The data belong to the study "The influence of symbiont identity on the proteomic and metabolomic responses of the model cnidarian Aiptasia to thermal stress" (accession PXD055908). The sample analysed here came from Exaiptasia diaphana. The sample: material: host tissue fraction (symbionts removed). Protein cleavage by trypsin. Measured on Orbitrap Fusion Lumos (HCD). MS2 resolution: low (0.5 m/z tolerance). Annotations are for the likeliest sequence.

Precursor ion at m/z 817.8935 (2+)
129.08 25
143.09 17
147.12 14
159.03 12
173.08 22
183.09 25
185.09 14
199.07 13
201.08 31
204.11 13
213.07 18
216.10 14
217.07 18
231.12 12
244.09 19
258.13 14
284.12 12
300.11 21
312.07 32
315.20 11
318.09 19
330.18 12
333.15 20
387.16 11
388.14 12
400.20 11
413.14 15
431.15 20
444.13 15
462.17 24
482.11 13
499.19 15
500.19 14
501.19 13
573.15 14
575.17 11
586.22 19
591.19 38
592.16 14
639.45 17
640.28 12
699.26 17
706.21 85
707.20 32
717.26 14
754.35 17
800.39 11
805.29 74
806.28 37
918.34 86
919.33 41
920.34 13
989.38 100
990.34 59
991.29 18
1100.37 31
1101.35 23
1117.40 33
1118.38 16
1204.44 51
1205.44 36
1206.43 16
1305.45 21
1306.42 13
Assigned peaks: {"y1 +K": 147.12, "y2 +E[+57.0215]": 333.15, "y3 +E": 462.17, "y4 +E": 591.19, "y5 +D": 706.21, "y6 +V": 805.29, "y7 +L": 918.34, "y8 +A": 989.38, "y9 +Q": 1117.40, "y10 +S": 1204.44, "y11 +T": 1305.45, "b2 +LS": 201.08, "b3 +E": 330.18, "b4 +T": 431.15, "b7 +SQA": 717.26, "y1-H2O": 129.08, "y3-H2O": 444.13, "y4-H2O": 573.15, "b2-H2O": 183.09, "b3-H2O": 312.07, "b4-H2O": 413.14, "b7-H2O": 699.26, "a2": 173.08, "y4 isotope": 592.16, "y5 isotope": 707.20, "y6 isotope": 806.28, "y7 isotope": 919.33, "y8 isotope": 990.34, "y9 isotope": 1118.38, "y10 isotope": 1205.44, "y11 isotope": 1306.42}
Candidates:
  LSETSQALVDEEE[+57.0215]K	moderate